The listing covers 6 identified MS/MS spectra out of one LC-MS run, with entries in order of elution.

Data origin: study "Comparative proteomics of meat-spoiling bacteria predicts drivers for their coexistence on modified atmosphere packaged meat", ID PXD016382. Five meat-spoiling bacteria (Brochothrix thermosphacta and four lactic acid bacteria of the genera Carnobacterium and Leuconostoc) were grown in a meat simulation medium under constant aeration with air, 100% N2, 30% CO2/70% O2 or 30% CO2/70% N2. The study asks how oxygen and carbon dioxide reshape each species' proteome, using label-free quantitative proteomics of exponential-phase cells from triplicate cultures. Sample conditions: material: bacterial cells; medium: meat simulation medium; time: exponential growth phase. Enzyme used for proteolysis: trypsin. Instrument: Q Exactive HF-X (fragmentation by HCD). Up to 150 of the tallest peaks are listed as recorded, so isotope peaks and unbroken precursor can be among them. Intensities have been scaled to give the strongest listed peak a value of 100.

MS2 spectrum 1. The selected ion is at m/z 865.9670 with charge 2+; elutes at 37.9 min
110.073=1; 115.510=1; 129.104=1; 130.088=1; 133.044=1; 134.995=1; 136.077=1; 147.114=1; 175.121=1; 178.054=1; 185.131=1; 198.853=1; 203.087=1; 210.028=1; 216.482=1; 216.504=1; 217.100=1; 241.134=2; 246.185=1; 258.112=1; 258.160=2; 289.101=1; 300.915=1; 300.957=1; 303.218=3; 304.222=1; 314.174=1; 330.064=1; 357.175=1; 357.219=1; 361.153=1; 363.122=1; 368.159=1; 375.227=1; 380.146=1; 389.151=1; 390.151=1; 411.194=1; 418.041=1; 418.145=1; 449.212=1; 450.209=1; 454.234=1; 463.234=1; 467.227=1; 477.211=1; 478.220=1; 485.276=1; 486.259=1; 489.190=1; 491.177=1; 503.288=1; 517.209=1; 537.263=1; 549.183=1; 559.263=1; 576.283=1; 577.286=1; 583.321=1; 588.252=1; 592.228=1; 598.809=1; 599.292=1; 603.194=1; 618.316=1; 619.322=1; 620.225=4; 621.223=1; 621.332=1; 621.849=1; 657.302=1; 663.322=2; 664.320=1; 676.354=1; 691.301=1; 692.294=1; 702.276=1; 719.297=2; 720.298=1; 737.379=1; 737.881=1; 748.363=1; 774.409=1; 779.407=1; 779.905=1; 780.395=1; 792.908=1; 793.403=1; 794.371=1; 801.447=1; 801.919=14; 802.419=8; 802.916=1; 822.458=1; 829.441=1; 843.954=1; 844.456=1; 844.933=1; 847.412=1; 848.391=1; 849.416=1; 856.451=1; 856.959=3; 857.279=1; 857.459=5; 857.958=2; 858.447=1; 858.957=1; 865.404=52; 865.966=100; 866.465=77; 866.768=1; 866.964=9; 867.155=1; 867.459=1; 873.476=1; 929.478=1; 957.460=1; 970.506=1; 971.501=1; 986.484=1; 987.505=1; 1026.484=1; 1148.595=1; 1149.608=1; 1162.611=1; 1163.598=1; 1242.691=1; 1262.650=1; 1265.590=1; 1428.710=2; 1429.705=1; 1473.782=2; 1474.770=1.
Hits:
* TRPVEFQAPGVMDRK (confidence 0.90)
Bond coverage: 6 of 14 | Precursor neutral mass: 1729.919 Da
Explained peaks:
ion	m/z
y(1)-H2O	129.104
y(1)-NH3	130.088
y(1)	147.114
b(2)-NH3	241.134
b(2)	258.160
y(2)	303.218
y(2) iso1	304.222
b(5)	583.321
y(13)++	737.379
y(13)++ iso1	737.881
b(14)++	792.908
b(14)++ iso1	793.403
y(8)-NH3	856.451
p-H2O++	856.959
p-NH3++	857.459
p-NH3++ iso1	857.958
b(7)	858.447
p++	865.966
p++ iso1	866.465
p++ iso2	866.964
p++ iso3	867.459
y(8)	873.476
b(8)	929.478
y(10)	1148.595
y(10) iso1	1149.608
b(13)	1428.710
b(13) iso1	1429.705
y(13)	1473.782

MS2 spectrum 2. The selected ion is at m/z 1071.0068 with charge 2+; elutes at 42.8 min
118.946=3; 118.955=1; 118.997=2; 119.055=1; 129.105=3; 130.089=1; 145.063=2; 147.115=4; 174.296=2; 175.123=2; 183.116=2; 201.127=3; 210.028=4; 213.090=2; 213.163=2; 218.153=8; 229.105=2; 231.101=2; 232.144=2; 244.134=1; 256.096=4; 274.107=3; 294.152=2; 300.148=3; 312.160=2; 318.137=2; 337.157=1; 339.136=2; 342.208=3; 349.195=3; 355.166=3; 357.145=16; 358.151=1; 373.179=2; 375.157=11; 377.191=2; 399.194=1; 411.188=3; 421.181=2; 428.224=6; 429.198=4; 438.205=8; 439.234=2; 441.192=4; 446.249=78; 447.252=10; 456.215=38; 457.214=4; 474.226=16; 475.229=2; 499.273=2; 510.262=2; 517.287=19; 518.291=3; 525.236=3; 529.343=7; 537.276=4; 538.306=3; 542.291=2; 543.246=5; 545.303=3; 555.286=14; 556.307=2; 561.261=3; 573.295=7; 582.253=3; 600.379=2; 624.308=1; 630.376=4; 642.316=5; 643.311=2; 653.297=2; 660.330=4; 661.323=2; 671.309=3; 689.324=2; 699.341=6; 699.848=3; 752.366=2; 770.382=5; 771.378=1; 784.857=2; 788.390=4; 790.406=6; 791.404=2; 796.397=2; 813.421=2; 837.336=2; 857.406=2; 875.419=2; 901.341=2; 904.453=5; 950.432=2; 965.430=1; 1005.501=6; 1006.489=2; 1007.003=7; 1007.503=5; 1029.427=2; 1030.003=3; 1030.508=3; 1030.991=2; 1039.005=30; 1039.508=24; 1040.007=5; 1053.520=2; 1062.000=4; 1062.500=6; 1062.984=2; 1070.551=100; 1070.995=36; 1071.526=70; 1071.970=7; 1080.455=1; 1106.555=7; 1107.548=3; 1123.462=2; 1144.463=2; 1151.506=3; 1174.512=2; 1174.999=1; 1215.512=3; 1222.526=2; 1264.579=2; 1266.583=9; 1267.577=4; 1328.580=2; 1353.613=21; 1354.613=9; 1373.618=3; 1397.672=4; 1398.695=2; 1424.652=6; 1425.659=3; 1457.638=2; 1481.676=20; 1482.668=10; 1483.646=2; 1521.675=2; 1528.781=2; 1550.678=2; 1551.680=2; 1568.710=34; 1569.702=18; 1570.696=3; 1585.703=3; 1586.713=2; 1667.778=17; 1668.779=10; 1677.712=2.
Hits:
* AGINTVQELADKSEEDM(ox)M(ox)K (confidence 0.90)
Bond coverage: 11 of 18 | Precursor neutral mass: 2139.999 Da
Explained peaks:
ion	m/z
y(1)-H2O	129.105
y(1)-NH3	130.089
y(1)	147.115
y(2)	294.152
y(3)-CH4SO	377.191
b(5)-H2O	439.234
y(3)	441.192
b(6)-H2O	538.306
b(6)	556.307
b(8)-NH3	796.397
b(8)	813.421
y(7)-CH4SO	837.336
y(7)	901.341
y(16)++	950.432
y(8)	1029.427
p-CH4SO++	1039.005
p-CH4SO++ iso1	1039.508
p-CH4SO++ iso2	1040.007
p-H2O++	1062.000
p-H2O++ iso1	1062.500
y(9)	1144.463
y(10)-CH4SO	1151.506
y(10)	1215.512
y(11)	1328.580
y(12)	1457.638
y(13)	1585.703
y(13) iso1	1586.713

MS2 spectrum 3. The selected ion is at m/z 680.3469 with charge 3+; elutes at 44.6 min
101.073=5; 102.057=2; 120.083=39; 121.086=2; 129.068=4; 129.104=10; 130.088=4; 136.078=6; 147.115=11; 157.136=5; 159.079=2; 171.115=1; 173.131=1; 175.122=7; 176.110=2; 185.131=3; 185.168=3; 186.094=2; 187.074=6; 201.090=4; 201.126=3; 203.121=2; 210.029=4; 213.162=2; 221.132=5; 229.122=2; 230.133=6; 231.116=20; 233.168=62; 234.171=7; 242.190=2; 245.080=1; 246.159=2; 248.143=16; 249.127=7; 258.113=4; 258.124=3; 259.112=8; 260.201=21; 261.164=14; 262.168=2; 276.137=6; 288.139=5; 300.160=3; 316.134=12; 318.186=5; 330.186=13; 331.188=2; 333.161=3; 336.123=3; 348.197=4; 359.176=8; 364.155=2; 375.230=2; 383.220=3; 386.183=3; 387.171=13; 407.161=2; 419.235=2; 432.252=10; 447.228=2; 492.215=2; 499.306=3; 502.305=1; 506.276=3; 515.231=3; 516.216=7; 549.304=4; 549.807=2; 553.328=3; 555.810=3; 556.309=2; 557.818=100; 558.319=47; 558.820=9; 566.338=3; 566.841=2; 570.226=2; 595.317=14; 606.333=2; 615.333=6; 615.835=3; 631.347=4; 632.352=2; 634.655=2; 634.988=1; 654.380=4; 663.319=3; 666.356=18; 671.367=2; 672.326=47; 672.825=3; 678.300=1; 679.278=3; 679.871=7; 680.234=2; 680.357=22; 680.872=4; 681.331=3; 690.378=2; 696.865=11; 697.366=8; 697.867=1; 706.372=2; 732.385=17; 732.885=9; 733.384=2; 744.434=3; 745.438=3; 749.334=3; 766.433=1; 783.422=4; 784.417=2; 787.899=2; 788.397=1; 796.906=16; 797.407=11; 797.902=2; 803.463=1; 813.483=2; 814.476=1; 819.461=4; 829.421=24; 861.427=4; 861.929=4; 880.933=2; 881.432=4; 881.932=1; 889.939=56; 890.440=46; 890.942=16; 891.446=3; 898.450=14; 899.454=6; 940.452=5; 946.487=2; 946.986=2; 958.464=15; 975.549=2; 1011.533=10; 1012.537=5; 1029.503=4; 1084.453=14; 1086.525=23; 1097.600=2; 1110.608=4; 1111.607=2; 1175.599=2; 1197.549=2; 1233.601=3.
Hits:
* FIGEEAYDPAYGARPLNR (confidence 0.99)
Bond coverage: 10 of 17 | Precursor neutral mass: 2038.019 Da
Explained peaks:
ion	m/z
int(GA-CO)	101.073
imm. E	102.057
imm. F	120.083
imm. F iso1	121.086
int(GA)	129.068
imm. Y	136.078
int(GE-CO)	159.079
int(IG)	171.115
y(1)	175.122
int(GE)	187.074
int(EA)	201.090
a(2)	233.168
a(2) iso1	234.171
b(2)	261.164
b(2) iso1	262.168
int(IGE)	300.160
b(3)	318.186
int(EAY)	364.155
a(4)	419.235
b(4)	447.228
y(4)	499.306
y(10)-NH3++	549.304
y(10)-NH3++ iso1	549.807
y(10)++	557.818
y(10)++ iso1	558.319
y(10)++ iso2	558.820
y(11)-H2O++	606.333
y(11)++	615.333
y(11)++ iso1	615.835
y(12)++	696.865
y(12)++ iso1	697.366
y(12)++ iso2	697.867
y(13)++	732.385
y(13)++ iso1	732.885
y(13)++ iso2	733.384
y(14)-H2O++	787.899
y(14)-H2O++ iso1	788.397
y(14)++	796.906
y(14)++ iso1	797.407
y(14)++ iso2	797.902
y(15)++	861.427
y(15)++ iso1	861.929
y(16)-H2O++	880.933
y(16)-NH3++	881.432
y(16)-NH3++ iso1	881.932
y(16)++	889.939
y(16)++ iso1	890.440
y(16)++ iso2	890.942
y(16)++ iso3	891.446
y(17)++	946.487
y(17)++ iso1	946.986
y(10)-NH3	1097.600

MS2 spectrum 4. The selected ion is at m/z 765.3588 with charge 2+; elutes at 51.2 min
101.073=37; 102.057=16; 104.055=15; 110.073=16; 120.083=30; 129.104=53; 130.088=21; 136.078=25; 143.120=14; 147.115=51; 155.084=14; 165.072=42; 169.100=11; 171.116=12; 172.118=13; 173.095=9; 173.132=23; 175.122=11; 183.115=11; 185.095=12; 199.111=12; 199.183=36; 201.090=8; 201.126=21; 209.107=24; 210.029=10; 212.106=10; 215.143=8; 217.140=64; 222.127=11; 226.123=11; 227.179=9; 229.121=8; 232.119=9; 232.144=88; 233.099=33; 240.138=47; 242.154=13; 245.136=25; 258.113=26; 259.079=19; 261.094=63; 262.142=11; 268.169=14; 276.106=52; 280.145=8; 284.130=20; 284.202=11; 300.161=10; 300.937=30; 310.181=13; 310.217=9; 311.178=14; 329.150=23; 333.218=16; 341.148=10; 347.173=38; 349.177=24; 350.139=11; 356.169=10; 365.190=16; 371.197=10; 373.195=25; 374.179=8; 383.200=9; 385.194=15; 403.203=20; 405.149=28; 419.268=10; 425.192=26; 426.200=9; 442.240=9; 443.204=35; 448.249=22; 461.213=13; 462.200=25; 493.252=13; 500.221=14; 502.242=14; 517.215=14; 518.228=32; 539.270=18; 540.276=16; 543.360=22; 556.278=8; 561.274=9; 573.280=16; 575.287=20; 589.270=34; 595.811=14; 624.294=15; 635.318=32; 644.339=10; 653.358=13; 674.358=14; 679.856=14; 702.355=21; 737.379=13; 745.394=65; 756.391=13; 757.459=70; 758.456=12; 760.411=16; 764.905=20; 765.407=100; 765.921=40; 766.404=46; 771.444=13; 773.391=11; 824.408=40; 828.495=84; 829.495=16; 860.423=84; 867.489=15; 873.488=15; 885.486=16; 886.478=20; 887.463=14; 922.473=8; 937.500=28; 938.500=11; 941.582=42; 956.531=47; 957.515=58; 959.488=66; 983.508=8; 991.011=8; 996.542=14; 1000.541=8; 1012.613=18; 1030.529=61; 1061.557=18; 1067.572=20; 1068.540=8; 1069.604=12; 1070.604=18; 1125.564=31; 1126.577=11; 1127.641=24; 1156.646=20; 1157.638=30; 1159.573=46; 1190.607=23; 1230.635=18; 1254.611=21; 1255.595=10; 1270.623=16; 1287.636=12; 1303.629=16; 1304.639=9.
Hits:
* M(ox)QEGMLSLMQM(ox)AK (confidence 0.90)
Bond coverage: 10 of 12 | Precursor neutral mass: 1528.703 Da
Explained peaks:
ion	m/z
imm. Q	101.073
imm. E	102.057
imm. M	104.055
y(1)-H2O	129.104
y(1)-NH3	130.088
y(1)	147.115
y(2)-NH3	201.126
b(2)-CH4SO	212.106
b(2)-NH3	259.079
b(2)	276.106
b(3)-CH4SO	341.148
y(3)	365.190
b(3)	405.149
y(4)	493.252
y(5)	624.294
y(6)	737.379
y(7)-CH4SO	760.411
y(7)	824.408
y(8)	937.500
y(8) iso1	938.500
y(9)	1068.540
y(10)	1125.564
y(10) iso1	1126.577
y(11)-CH4SO	1190.607
y(11)	1254.611

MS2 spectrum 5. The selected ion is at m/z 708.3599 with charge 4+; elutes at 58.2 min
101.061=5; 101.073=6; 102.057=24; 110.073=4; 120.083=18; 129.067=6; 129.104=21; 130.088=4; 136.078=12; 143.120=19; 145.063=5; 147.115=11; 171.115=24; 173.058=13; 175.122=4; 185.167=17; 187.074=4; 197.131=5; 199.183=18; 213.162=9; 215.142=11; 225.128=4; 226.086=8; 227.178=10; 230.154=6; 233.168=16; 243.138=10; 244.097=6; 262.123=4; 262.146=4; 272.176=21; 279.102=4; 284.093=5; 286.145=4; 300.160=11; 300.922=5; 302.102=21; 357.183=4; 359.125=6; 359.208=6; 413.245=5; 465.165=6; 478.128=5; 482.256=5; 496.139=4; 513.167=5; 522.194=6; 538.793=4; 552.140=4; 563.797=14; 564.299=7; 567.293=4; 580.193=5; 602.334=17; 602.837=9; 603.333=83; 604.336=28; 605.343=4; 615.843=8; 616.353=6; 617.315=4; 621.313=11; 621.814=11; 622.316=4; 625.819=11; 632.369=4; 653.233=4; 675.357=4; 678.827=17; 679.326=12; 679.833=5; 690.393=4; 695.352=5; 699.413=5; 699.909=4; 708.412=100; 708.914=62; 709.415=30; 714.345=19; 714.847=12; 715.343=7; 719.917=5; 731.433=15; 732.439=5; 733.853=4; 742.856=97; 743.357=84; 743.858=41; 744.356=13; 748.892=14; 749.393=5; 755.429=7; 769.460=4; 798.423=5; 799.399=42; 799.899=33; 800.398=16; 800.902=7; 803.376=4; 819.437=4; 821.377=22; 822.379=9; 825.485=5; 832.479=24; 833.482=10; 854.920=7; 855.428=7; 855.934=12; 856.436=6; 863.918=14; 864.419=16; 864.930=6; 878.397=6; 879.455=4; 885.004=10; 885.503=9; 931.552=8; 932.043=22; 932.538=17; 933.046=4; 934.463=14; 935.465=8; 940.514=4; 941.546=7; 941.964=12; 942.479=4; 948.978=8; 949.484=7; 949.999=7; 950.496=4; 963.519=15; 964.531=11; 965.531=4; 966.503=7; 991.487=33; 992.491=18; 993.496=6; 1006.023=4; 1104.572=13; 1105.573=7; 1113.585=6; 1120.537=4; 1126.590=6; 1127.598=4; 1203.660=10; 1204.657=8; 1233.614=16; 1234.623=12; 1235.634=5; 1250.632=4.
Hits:
* DGEYDKIIGLELGADDYMTKPFSPR (confidence 0.99)
Bond coverage: 21 of 24 | Precursor neutral mass: 2829.410 Da
Explained peaks:
ion	m/z
int(GA-CO)	101.073
imm. E	102.057
imm. F	120.083
int(GA)	129.067
imm. Y	136.078
int(IG-CO)	143.120
a(2)	145.063
int(IG)	171.115
b(2)	173.058
y(1)	175.122
int(GE)	187.074
int(II-CO)	199.183
int(LE-CO)	215.142
int(LE-H2O)	225.128
int(II)	227.178
int(TK)	230.154
int(LE)	243.138
int(GAD)	244.097
y(2)	272.176
int(YD)	279.102
b(3)-H2O	284.093
int(GLE)	300.160
b(3)	302.102
int(LGAD)	357.183
int(GADD)	359.125
y(3)	359.208
int(IGLE)	413.245
b(4)	465.165
y(9)++	563.797
y(9)++ iso1	564.299
b(5)	580.193
y(5)	603.333
y(5) iso1	604.336
y(5) iso2	605.343
b(11)++	617.315
y(10)++	621.313
y(10)++ iso1	621.814
y(10)++ iso2	622.316
y(11)++	678.827
y(11)++ iso1	679.326
y(11)++ iso2	679.833
y(12)++	714.345
y(12)++ iso1	714.847
y(12)++ iso2	715.343
y(6)	731.433
y(6) iso1	732.439
y(13)-H2O++	733.853
y(13)++	742.856
y(13)++ iso1	743.357
y(13)++ iso2	743.858
y(13)++ iso3	744.356
y(14)++	799.399
y(14)++ iso1	799.899
y(14)++ iso2	800.398
y(14)++ iso3	800.902
b(7)-H2O	803.376
b(7)	821.377
b(7) iso1	822.379
y(7)	832.479
y(7) iso1	833.482
y(15)-H2O++	854.920
y(15)-H2O++ iso1	855.428
y(15)-H2O++ iso2	855.934
y(15)-H2O++ iso3	856.436
y(15)++	863.918
y(15)++ iso1	864.419
b(8)	934.463
b(8) iso1	935.465
y(17)++	948.978
y(17)++ iso1	949.484
y(8)	963.519
y(8) iso1	964.531
y(8) iso2	965.531
b(9)	991.487
b(9) iso1	992.491
b(9) iso2	993.496
b(10)	1104.572
b(10) iso1	1105.573
y(9)	1126.590
y(9) iso1	1127.598
b(11)	1233.614
b(11) iso1	1234.623
b(11) iso2	1235.634

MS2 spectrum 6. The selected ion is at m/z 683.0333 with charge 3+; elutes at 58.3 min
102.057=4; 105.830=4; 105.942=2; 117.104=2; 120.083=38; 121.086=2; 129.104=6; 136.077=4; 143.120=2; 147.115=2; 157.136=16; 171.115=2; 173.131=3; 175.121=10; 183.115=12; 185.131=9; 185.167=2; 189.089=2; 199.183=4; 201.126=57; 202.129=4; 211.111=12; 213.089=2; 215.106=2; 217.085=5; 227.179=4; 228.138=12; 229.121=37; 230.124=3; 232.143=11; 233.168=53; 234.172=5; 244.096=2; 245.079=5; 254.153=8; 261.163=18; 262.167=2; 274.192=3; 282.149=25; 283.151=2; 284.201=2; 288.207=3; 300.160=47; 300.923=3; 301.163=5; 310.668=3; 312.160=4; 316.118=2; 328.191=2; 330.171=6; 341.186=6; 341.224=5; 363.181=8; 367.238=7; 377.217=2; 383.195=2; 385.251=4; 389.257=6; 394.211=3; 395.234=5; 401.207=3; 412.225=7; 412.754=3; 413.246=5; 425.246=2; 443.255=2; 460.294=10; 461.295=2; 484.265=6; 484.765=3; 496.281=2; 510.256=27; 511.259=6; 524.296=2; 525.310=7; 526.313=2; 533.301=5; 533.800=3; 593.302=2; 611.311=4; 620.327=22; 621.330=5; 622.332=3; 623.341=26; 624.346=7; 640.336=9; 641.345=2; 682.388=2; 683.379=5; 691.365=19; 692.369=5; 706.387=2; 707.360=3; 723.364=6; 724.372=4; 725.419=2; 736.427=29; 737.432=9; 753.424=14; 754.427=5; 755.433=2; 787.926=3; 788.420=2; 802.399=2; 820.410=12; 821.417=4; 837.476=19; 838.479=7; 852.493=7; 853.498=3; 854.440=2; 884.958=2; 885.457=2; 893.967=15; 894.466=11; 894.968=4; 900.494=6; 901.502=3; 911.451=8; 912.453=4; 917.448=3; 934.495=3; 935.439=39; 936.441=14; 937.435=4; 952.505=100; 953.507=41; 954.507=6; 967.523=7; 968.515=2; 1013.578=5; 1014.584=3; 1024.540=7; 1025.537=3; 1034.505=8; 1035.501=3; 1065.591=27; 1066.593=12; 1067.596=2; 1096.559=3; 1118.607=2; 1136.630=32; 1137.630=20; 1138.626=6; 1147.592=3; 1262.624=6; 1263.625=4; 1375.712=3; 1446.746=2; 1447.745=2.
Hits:
* FLPDKAIDLVDEAC(cam)ATIR (confidence 0.99)
Bond coverage: 15 of 17 | Precursor neutral mass: 2046.078 Da
Explained peaks:
ion	m/z
imm. E	102.057
imm. F	120.083
imm. F iso1	121.086
y(1)	175.121
a(2)	233.168
a(2) iso1	234.172
b(2)	261.163
b(2) iso1	262.167
y(2)	288.207
int(AID)	300.160
int(AID) iso1	301.163
y(5)++	310.668
int(DEA)	316.118
int(DLV)	328.191
int(PDK)	341.186
y(3)	389.257
int(PDKA)	412.225
int(AIDL)	413.246
y(4)	460.294
y(4) iso1	461.295
int(PDKAI)	525.310
int(PDKAI) iso1	526.313
y(5)	620.327
y(5) iso1	621.330
y(5) iso2	622.332
int(PDKAID)	640.336
int(PDKAID) iso1	641.345
y(6)	691.365
y(6) iso1	692.369
y(14)++	787.926
y(7)-H2O	802.399
y(7)	820.410
y(7) iso1	821.417
y(16)-H2O++	884.958
y(16)-H2O++ iso1	885.457
y(16)++	893.967
y(16)++ iso1	894.466
y(16)++ iso2	894.968
b(8)	900.494
b(8) iso1	901.502
y(8)	935.439
y(8) iso1	936.441
b(9)	1013.578
b(9) iso1	1014.584
y(9)	1034.505
y(9) iso1	1035.501
y(10)	1147.592
y(11)	1262.624
y(11) iso1	1263.625
y(12)	1375.712
y(13)	1446.746
y(13) iso1	1447.745